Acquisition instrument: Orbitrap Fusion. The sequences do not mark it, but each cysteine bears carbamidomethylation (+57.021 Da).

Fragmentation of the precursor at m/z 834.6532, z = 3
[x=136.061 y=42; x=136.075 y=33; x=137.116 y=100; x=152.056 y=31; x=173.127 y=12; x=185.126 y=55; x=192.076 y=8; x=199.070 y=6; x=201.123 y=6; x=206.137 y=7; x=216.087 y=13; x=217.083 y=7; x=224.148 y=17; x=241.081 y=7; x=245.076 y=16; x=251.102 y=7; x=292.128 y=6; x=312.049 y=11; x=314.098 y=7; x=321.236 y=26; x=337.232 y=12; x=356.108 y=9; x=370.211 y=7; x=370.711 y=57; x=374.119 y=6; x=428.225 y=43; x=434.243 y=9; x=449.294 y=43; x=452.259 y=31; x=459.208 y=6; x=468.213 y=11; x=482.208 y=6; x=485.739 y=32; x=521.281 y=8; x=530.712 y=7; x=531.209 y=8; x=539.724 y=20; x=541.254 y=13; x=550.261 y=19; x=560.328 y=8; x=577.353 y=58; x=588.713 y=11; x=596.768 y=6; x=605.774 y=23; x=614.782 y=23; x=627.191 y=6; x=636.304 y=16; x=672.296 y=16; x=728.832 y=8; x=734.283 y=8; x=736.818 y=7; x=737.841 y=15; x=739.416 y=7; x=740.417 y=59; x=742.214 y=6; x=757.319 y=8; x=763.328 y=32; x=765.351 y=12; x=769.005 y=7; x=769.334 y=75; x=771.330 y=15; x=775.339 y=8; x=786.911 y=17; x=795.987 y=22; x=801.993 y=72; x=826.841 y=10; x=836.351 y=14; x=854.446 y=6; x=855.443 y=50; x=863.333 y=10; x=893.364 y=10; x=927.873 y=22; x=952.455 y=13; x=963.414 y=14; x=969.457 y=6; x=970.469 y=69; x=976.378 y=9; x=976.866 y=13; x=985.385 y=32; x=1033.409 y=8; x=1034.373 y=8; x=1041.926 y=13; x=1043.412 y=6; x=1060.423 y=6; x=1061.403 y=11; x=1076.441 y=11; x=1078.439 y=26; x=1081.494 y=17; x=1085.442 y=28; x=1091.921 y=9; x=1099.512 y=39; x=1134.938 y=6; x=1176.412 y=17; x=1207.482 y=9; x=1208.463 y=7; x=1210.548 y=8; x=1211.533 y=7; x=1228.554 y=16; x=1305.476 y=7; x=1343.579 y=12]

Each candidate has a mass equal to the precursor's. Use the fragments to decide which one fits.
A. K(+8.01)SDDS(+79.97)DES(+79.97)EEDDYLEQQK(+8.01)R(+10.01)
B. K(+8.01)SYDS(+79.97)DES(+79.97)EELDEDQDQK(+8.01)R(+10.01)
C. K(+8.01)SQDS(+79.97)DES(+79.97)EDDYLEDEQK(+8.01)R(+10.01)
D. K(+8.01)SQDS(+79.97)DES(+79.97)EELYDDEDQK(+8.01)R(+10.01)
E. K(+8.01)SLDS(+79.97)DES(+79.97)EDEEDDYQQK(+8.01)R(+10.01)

Chosen: E (K(+8.01)SLDS(+79.97)DES(+79.97)EDEEDDYQQK(+8.01)R(+10.01)). b and y ions with a match: 5 for A, 4 for B, 4 for C, 4 for D and 22 for E.

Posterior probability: 0.99
Marked peaks: 136.075 imm(Y) | 173.127 internal-SL-CO | 185.126 y1 | 201.123 internal-SL | 206.137 b2-H2O | 217.083 internal-DE-CO | 224.148 b2 | 245.076 internal-DE | 292.128 internal-YQ | 321.236 y2 | 337.232 b3 | 356.108 internal-EDE-H2O | 370.711 y5++ | 374.119 internal-EDE | 428.225 y6++ | 449.294 y3 | 452.259 b4 | 485.739 y7++ | 521.281 b5-H3PO4 | 541.254 y8-H2O++ | 550.261 y8++ | 560.328 y4-NH3 | 577.353 y4 | 588.713 b10-H3PO4++ | 605.774 y9-H2O++ | 614.782 y9++ | 636.304 b6-H3PO4 | 672.296 y10++ | 734.283 b6 | 736.818 y11++ | 740.417 y5 | 765.351 b7-H3PO4 | 771.330 y12-H3PO4++ | 801.993 precursor-H3PO4+++ | 855.443 y6 | 863.333 b7 | 893.364 y14-H3PO4++ | 952.455 y7-H2O | 970.469 y7 | 976.866 y15-H3PO4++ | 1034.373 y16-H3PO4++ | 1081.494 y8-H2O | 1099.512 y8 | 1176.412 b10-H3PO4 | 1210.548 y9-H2O | 1211.533 y9-NH3 | 1228.554 y9 | 1343.579 y10